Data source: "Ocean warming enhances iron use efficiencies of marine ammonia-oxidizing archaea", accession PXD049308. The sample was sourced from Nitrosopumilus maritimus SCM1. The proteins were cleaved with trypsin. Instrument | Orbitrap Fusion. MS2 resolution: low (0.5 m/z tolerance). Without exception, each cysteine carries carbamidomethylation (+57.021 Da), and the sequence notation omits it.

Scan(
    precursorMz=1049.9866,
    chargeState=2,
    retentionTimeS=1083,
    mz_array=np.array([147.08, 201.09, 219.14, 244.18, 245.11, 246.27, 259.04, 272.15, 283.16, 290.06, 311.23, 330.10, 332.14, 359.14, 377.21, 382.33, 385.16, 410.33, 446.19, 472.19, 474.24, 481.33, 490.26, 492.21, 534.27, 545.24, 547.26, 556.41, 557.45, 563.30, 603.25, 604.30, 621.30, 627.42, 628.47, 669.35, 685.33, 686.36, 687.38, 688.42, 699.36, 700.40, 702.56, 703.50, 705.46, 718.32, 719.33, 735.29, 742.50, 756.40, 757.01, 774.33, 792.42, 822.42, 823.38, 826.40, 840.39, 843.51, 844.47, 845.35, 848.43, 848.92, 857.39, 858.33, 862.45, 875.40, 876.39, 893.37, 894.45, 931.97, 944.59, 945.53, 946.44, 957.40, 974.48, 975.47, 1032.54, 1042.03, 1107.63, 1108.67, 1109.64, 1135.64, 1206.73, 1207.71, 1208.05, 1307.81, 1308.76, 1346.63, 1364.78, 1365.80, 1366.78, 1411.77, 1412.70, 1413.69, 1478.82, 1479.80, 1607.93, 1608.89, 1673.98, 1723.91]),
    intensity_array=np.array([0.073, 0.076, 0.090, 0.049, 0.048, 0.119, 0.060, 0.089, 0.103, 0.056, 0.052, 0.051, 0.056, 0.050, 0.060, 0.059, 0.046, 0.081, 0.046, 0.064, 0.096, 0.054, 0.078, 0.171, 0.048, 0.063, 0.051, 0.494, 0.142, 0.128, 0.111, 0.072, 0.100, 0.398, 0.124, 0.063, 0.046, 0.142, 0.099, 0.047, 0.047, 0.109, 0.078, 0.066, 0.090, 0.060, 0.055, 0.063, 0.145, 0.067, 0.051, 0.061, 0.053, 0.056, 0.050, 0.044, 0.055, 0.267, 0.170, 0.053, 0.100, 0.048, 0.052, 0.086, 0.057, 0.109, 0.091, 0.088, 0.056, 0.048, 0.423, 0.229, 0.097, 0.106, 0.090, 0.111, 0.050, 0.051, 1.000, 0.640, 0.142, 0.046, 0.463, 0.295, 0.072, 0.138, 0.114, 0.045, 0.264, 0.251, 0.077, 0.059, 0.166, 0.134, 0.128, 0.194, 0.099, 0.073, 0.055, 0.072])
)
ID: MSASDENGTVYTTDAPNVVK (prob. 99%)
PTMs: none | Molecular formula: C87H139N23O35S | Calculated mass: 2097.9525 Da | Share of listed intensity explained: 64% | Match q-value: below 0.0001 | Neutral mass: 2097.959 Da | Order taken from the database: M1-S2, P16-V18
Labelled peaks: 147.08 (y1), 246.27 (y2), 556.41 (y5), 627.42 (y6), 742.50 (y7), 843.51 (y8), 944.59 (y9), 1107.63 (y10), 1206.73 (y11), 1307.81 (y12), 1364.78 (y13), 1478.82 (y14), 1607.93 (y15), 219.14 (b2), 290.06 (b3), 377.21 (b4), 492.21 (b5), 621.30 (b6), 735.29 (b7), 792.42 (b8), 893.37 (b9), 826.40 (y8-NH3), 201.09 (b2-H2O), 272.15 (b3-H2O), 359.14 (b4-H2O), 474.24 (b5-H2O), 603.25 (b6-H2O), 718.32 (b7-NH3), 774.33 (b8-H2O), 875.40 (b9-H2O), 974.48 (b10-H2O), 975.47 (b10-NH3), 557.45 (y5 isotope), 628.47 (y6 isotope), 844.47 (y8 isotope), 894.45 (b9 isotope), 945.53 (y9 isotope), 1108.67 (y10 isotope), 1207.71 (y11 isotope), 1308.76 (y12 isotope), 1365.80 (y13 isotope), 1608.89 (y15 isotope)